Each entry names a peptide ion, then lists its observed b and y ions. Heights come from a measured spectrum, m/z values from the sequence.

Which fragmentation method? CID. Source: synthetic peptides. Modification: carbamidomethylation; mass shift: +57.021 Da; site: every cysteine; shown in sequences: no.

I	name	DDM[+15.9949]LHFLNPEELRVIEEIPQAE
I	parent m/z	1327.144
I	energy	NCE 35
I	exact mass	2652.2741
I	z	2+
      M/Z abundance Annotation
-----------------------------
  444.209       614       y4+
  557.293       100       y5+
  628.240       171       b5+
  775.308       243       b6+
  813.883        14     b13++
  815.378        29       y7+
  826.430        14     y14++
  863.417        29     b14++
  888.392       314       b7+
  919.959        43     b15++
  928.462        14       y8+
  939.994       100     y16++
  984.480       157     b16++
 1002.435       485       b8+
 1027.531        14       y9+
 1049.001       999     b17++
 1082.058        86     y18++
 1099.488        14       b9+
 1105.544       500     b18++
 1138.600        57     y19++
 1154.070       100     b19++
 1183.632       185      y10+
 1212.117       114     y20++
 1218.099       371     b20++
 1228.530        71      b10+
 1253.618       614     b21++
 1269.631       271     y21++
 1296.716       771      y11+
 1357.573       100      b11+
 1425.758       114      y12+
 1470.657        86      b12+
 1554.801        43      y13+
 1626.758        43      b13+
 1651.854       871      y14+
 1725.827        29      b14+
 1765.897       442      y15+
 1838.911       100      b15+
 1878.981       228      y16+
 1967.953        71      b16+

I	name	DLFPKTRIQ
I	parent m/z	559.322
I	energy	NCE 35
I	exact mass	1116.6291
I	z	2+
      M/Z abundance Annotation
-----------------------------
  229.118       130       b2+
  323.206        50      y5++
  371.732       659      y6++
  376.187        50       b3+
  416.262        30       y3+
  429.745        40      b7++
  445.266       559      y7++
  486.287        40      b8++
  501.808       310      y8++
  517.309       170       y4+
  645.404        80       y5+
  742.457       999       y6+
  858.483        10       b7+
  889.525        60       y7+
  971.567        30       b8+

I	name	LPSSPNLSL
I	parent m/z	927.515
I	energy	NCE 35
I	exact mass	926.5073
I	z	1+
      M/Z abundance Annotation
-----------------------------
  298.176        10       b3+
  332.218        20       y3+
  385.208        40       b4+
  446.261        40       y4+
  482.261        50       b5+
  543.314       999       y5+
  596.304       390       b6+
  630.346       280       y6+
  709.388       549       b7+
  717.378        40       y7+
  796.420       330       b8+
  814.430       519       y8+

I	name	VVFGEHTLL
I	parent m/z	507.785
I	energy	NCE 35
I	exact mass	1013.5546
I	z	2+
      M/Z abundance Annotation
-----------------------------
  199.144       250       b2+
  245.186        30       y2+
  346.234        50       y3+
  385.695        20      b7++
  403.234        10       b4+
  408.716       370      y7++
  442.237       200      b8++
  458.250        30      y8++
  483.293        30       y4+
  612.335        20       y5+
  669.336       150       b6+
  770.383        40       b7+
  816.425       999       y7+
  883.467       130       b8+
  915.493        20       y8+

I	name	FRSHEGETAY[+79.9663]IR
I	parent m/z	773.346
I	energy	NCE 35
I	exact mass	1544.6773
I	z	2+
      M/Z abundance Annotation
-----------------------------
  288.203       160       y2+
  304.177       370       b2+
  357.670        70      b6++
  391.209       300       b3+
  416.684        90      y6++
  422.191        10      b7++
  445.194        30      y7++
  472.715       230      b8++
  508.233        90      b9++
  509.716        50      y8++
  528.268       450       b4+
  531.233       270       y3+
  578.245        60      y9++
  602.270       240       y4+
  621.761        80     y10++
  629.748       280     b10++
  657.310       949       b5+
  686.290       140     b11++
  699.812       120     y11++
  703.317       999       y5+
  714.332       240       b6+
  832.360        30       y6+
  843.374       480       b7+
  889.382       959       y7+
  944.422       120       b8+
 1015.459       260       b9+
 1018.424       130       y8+
 1155.483       270       y9+
 1242.515       529      y10+
 1258.489       130      b10+
 1371.573       410      b11+